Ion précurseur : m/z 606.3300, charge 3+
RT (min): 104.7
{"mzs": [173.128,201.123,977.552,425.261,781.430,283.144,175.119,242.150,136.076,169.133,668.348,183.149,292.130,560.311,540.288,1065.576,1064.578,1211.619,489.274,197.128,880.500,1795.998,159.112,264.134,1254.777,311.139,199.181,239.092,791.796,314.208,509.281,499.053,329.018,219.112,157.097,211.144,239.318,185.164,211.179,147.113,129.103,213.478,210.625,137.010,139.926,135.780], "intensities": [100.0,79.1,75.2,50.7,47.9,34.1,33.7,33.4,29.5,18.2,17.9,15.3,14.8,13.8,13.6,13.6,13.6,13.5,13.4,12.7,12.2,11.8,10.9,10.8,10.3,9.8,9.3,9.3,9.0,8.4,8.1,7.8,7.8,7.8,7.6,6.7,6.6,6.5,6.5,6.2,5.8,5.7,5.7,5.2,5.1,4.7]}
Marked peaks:
- imm Y, 136.076
- internal-PV-CO, 169.133
- a2, 173.128
- y1, 175.119
- internal-PV, 197.128
- b2, 201.123
- internal-IQ, 242.150
- internal-QY-CO, 264.134
- internal-YF-CO, 283.144
- internal-QY, 292.130
- internal-YF, 311.139
- b3, 314.208
- y3, 425.261
- y8++, 489.274
- y4, 540.288
- y5, 668.348
- y6, 781.430
- y7, 880.500
- y8, 977.552
- y9, 1064.578
- y9 isotope, 1065.576
Candidate: SLIQYFSPVIQDHLR at M+1, 90%
Modifications: none
Molecular formula: C84H130N22O23
Monoisotopic mass: 1814.9679 Da
Backbone bonds with an ion: 10 of 14
Organism: Homo sapiens
Residues the ladder does not order: S1-L2, Q4-F6, H13-L14

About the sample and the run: Origin (species): Homo sapiens. Recorded for this sample: material: cultured cells; fraction: HILIC fraction 10. The digesting enzyme was trypsin. Ions fragmented via HCD.